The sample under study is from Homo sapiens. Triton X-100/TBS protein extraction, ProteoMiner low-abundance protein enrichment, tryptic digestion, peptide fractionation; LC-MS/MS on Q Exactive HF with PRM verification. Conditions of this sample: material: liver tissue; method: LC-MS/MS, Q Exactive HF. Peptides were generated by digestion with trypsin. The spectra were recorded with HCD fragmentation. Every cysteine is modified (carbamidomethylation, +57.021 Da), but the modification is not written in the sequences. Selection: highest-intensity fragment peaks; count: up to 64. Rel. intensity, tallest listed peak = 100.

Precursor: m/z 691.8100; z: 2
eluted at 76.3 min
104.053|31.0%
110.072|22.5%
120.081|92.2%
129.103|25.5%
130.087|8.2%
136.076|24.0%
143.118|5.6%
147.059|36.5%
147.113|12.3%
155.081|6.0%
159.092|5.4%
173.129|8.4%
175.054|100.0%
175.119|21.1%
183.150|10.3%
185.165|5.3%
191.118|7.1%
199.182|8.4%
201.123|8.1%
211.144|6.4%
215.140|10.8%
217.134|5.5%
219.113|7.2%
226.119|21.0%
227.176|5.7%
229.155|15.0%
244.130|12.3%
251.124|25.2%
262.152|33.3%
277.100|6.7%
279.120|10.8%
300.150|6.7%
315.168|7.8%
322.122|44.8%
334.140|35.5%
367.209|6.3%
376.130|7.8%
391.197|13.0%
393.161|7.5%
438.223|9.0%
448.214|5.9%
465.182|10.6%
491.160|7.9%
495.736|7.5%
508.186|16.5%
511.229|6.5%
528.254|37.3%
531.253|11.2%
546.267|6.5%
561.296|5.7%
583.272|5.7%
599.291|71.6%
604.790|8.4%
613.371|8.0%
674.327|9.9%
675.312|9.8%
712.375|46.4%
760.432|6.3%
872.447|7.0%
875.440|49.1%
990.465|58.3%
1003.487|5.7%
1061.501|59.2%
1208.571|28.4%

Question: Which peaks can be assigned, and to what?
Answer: y1 +R 175.119 | y2 +S 262.152 | y3 +E 391.197 | y4 +H 528.254 | y5 +A 599.291 | y5++ 300.150 | y6 +L 712.375 | y7 +Y 875.440 | y7++ 438.223 | y8 +D 990.465 | y8++ 495.736 | y9 +A 1061.501 | y9++ 531.253 | y10 +F 1208.571 | y10++ 604.790 | b1 +[Carbamyl]-M 175.054 | b2 +F 322.122 | b3 +A 393.161 | b4 +D 508.186 | y4-NH3 511.229 | a1 147.059 | int FA-CO 191.118 | int FA 219.113 | int FAD 334.140 | Imm-M 104.053 | Imm-H 110.072 | Imm-F 120.081 | Imm-Y 136.076

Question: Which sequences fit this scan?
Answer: [Carbamyl]-MFADYLAHESR (99%)